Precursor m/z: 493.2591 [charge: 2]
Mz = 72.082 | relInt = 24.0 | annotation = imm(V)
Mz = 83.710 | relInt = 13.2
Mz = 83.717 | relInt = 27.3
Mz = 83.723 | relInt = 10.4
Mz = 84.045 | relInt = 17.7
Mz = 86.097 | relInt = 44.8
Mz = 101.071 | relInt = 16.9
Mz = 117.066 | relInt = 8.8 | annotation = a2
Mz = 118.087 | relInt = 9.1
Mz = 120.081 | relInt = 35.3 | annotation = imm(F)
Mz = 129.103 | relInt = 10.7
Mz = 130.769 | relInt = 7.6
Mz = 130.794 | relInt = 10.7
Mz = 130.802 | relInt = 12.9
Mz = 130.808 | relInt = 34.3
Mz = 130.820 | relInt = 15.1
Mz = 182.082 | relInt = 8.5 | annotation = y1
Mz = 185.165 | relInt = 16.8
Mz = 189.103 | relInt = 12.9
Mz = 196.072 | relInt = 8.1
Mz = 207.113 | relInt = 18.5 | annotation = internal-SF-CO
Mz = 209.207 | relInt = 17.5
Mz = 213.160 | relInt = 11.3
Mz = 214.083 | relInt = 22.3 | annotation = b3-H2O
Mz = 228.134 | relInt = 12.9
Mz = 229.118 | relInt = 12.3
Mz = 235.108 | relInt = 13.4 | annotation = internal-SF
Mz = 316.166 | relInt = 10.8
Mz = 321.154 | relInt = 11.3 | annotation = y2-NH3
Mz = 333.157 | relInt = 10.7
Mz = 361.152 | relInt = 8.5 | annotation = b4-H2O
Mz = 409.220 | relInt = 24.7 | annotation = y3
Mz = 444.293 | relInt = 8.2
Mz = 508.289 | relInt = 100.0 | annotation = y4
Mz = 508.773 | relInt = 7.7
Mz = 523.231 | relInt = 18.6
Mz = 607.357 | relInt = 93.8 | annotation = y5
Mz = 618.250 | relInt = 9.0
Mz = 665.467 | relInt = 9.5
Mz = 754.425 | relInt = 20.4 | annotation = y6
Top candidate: GSSFVVARY, probability 99%
Molecular formula: C45H68N12O13 | Calculated mass: 984.5029 Da | Share of listed intensity explained: 50% | Protein: Golgi-associated plant pathogenesis-related protein 1 (GLIPR2, Q9H4G4) | Protein positions: 125-133 | Order taken from the database: G1-S3, A7-R8

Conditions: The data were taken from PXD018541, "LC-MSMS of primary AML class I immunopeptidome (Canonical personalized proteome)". This sample is of Homo sapiens origin. The spectra come from peptides that were not subjected to protease digestion. Acquired on Q Exactive HF.